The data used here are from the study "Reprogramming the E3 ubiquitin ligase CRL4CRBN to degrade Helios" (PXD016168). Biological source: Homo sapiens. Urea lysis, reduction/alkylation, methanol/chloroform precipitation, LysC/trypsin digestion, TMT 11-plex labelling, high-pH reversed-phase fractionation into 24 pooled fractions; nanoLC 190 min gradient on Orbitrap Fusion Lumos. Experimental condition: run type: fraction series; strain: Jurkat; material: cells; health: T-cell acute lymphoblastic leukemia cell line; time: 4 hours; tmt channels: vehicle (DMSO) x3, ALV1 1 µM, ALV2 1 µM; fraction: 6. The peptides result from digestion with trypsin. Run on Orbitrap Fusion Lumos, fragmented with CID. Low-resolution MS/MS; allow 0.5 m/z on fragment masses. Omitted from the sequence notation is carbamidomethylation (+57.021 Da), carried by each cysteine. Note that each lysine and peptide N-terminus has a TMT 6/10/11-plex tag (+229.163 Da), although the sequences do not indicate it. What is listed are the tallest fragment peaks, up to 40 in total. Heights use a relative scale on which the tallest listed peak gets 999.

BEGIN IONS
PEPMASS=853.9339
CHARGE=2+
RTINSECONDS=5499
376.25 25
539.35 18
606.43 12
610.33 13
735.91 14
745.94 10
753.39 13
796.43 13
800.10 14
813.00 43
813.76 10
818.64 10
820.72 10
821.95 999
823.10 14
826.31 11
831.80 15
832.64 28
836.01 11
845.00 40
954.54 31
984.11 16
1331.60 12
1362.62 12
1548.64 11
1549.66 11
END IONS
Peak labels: 376.25 y1, 539.35 y2, 753.39 b4, 796.43 y4, 845.00 prec-H2O^2, 954.54 y6, 1331.60 b9
Peptide call: DFNM(ox)TGWAYK [0.90]
Modified residues: oxidation on M4
Molecular formula: C73[13C]8H117N15[15N]2O21S
Monoisotopic mass: 1705.8540 Da
Matched intensity: 11%
Backbone bonds with an ion: 4 of 9
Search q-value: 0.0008
Observed mass: 1705.853 Da
Residues the ladder does not order: D1-M4, T5-G6, W7-A8